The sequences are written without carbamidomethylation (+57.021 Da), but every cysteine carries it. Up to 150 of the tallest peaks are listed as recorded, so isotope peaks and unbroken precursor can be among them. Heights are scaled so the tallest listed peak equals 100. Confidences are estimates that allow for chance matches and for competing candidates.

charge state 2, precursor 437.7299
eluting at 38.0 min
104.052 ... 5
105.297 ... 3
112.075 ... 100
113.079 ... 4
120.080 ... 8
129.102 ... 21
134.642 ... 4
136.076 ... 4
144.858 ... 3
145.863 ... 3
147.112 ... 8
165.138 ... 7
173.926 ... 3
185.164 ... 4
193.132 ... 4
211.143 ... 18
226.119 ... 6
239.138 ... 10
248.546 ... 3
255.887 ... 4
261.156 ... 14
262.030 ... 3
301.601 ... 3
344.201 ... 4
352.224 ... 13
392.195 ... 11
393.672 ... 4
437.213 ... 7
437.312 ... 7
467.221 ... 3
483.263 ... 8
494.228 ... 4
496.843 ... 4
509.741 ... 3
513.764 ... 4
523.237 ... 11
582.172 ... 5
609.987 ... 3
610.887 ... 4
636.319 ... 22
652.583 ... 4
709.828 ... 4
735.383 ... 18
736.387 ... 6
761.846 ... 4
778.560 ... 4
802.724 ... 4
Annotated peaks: 104.05 is immonium M; 112.08 is a1; 113.08 is a1 13C; 129.10 is y1-H2O; 147.11 is y1; 211.14 is a2; 239.14 is b2; 261.16 is y2; 344.20 is int(VLM); 352.22 is b3; 392.20 is y3; 483.26 is b4; 523.24 is y4; 636.32 is y5; 735.38 is y6; 736.39 is y6 13C
Possible sequences:
  [Acetyl]-PVLMMNK (prob. 99%)
Precursor error: +0.0 ppm | Matched intensity: 68% | Bond coverage: 6 of 6 | Protein: Elongation factor 2 (EEF2, P13639) | Precursor neutral mass: 873.445 Da | Order taken from the database: none

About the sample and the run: The biological material was derived from Homo sapiens. The sample was digested using trypsin. Fragmentation: HCD.